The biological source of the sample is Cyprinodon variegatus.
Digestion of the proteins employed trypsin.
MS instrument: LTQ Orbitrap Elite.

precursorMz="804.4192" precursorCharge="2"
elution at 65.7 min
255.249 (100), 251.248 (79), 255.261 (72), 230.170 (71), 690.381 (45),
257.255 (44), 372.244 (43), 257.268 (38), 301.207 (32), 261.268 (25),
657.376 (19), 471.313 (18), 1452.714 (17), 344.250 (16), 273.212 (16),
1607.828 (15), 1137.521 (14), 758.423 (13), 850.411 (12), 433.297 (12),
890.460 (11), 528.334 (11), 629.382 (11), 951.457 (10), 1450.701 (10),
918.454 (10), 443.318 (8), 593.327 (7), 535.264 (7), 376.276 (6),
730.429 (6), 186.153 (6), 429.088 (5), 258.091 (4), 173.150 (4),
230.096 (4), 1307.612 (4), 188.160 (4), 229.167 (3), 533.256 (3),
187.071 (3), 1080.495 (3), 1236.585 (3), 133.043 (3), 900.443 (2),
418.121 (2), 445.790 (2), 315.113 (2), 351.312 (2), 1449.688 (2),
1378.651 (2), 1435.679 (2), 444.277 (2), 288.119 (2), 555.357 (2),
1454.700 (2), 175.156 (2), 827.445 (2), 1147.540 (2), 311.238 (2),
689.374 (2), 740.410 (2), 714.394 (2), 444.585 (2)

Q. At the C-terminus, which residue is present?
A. K, lysine.

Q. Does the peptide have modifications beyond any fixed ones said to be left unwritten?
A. Yes, report a TMT 6/10/11-plex tag on the N-terminus, carbamidomethylation on C7, carbamidomethylation on C9 and a TMT 6/10/11-plex tag on K11.

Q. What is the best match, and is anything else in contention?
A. (+229.16)-AAVGETC(+57.02)PC(+57.02)GK(+229.16)
Confidence: 99%

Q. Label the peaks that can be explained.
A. {"y1+": 376.276, "y2+": 433.297, "y3+": 593.327, "y4+": 690.381, "y5+": 850.411, "y6+": 951.457, "y7+": 1080.495, "y8+": 1137.521, "y9+": 1236.585, "b1+": 301.207, "b2+": 372.244, "b3+": 471.313, "b4+": 528.334, "b5+": 657.376, "b6+": 758.423, "b7+": 918.454, "b6-H2O+": 740.410, "b7-H2O+": 900.443, "a1+": 273.212, "a2+": 344.250, "a3+": 443.318, "a5+": 629.382, "a6+": 730.429, "a7+": 890.460, "precursor+": 1607.828, "int GET": 288.119, "int PC(+57.02)G": 315.113, "int C(+57.02)PC(+57.02)": 418.121, "immonium C(cam)": 133.043, "cleaved tag": 230.170}

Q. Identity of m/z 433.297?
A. m/z 433.297: y2+, the last 2 residues (GK), charge 1+.

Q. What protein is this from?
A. inorganic diphosphatase (A0A3Q2E7E2), residues 297 to 307.

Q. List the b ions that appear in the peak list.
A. b1, b2, b3, b4, b5, b6 and b7.